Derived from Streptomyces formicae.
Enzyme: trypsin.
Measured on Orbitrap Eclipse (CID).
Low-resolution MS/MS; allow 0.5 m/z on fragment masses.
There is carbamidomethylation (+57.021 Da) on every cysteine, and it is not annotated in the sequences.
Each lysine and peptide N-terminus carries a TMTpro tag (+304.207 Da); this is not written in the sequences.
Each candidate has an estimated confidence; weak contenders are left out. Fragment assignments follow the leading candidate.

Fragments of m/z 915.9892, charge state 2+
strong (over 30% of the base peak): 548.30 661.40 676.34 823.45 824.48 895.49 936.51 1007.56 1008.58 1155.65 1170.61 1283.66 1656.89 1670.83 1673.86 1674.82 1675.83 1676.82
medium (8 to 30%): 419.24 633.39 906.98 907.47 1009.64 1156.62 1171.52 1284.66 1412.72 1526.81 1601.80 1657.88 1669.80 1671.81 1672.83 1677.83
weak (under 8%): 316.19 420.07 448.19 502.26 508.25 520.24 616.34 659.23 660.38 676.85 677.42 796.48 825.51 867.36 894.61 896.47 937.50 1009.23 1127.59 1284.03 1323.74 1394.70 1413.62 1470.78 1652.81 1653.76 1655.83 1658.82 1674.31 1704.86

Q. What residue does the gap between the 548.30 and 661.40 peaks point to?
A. The gap is 113.10, which matches leucine or isoleucine (L/I), residue mass 113.08.

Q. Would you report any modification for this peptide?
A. No modifications to list.

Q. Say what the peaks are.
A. {"1170.61": "y10", "1155.65": "b7", "1008.58": "b6", "676.34": "y6", "823.45": "y7", "661.40": "b3", "548.30": "b2", "895.49": "b5", "1283.66": "y11", "1656.89": "b12", "1007.56": "y9", "936.51": "y8", "1412.72": "y12", "1171.52": "y10 isotope", "419.24": "b1", "1156.62": "b7 isotope", "1657.88": "b12 isotope", "906.98": "precursor-18^2", "633.39": "a3", "1323.74": "b9", "520.24": "a2", "1127.59": "a7", "659.23": "y6-17", "1394.70": "y12-18", "508.25": "y4", "937.50": "y8 isotope", "1470.78": "b10", "796.48": "a4", "896.47": "b5 isotope", "420.07": "b1 isotope", "1413.62": "y12 isotope", "867.36": "a5"}

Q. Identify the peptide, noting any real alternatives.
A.
* NEIYALFPAFADR [0.99]

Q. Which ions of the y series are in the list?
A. y4, y6, y7, y8, y9, y10, y11 and y12.

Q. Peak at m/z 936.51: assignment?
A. The m/z 936.51 peak is y8, meaning the last 8 residues (LFPAFADR), charge 1+.

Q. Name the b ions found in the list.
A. b1, b2, b3, b5, b6, b7, b9, b10 and b12.